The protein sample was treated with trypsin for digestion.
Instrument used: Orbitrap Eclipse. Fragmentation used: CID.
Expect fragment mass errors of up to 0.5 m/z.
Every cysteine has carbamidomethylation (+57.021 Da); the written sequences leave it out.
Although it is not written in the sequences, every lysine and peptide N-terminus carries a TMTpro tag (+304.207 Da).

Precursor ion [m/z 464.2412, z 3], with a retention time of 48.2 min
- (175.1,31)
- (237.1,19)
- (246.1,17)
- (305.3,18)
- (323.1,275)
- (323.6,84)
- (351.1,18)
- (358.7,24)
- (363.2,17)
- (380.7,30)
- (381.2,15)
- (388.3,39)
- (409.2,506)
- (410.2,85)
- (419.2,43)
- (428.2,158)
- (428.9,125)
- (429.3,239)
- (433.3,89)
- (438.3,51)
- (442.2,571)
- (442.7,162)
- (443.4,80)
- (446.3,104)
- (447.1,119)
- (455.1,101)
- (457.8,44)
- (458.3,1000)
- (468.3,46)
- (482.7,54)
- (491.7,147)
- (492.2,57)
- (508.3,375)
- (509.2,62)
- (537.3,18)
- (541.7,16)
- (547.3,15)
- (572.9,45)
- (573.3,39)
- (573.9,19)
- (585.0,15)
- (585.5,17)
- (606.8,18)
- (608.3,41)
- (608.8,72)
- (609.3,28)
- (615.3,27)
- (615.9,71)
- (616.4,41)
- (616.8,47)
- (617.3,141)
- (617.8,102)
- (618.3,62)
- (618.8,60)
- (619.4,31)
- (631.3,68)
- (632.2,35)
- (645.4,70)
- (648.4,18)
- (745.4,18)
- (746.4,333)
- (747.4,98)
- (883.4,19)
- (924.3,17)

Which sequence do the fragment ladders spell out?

The 3+ precursor ion, m/z 464.2412, has neutral mass 1389.702 Da.

y ions in order from the C-terminus, measured from water plus a proton (19.018):
y1 175.1: +156.1 = R
y3 409.2: +234.1 = a gap that could be A + Y, or F + S, or H + P, or M(+15.99) + S
y4 508.3: +99.1 = V
y5 645.4: +137.1 = H
MH+ exceeds the last y ion by 745.3, corresponding to residues left unassigned

b series, N-terminal residue first, counted from a proton (1.007):
b1 468.3: +467.3 = Y with the terminal +304.21
b2 631.3: +163.0 = Y
b3 746.4: +115.1 = D

Partial sequence: YYDHV[gap 234.1]R.

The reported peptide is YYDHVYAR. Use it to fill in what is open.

The gap of 234.1 is YA, calculated 234.100.
Calculated mass 1389.700 Da; observed 1389.702 Da.

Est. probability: 99%
Labelled peaks: 175.1 is y(1), 323.1 is y(5)++, 380.7 is y(6)++, 409.2 is y(3), 410.2 is y(3) isotope, 433.3 is b(4)-H2O++, 442.2 is b(4)++, 458.3 is parent-H2O+++, 468.3 is b(1), 482.7 is b(5)-H2O++, 491.7 is b(5)++, 508.3 is y(4), 509.2 is y(4) isotope, 573.3 is b(6)++, 608.8 is b(7)++, 631.3 is b(2), 632.2 is b(2) isotope, 645.4 is y(5), 746.4 is b(3), 747.4 is b(3) isotope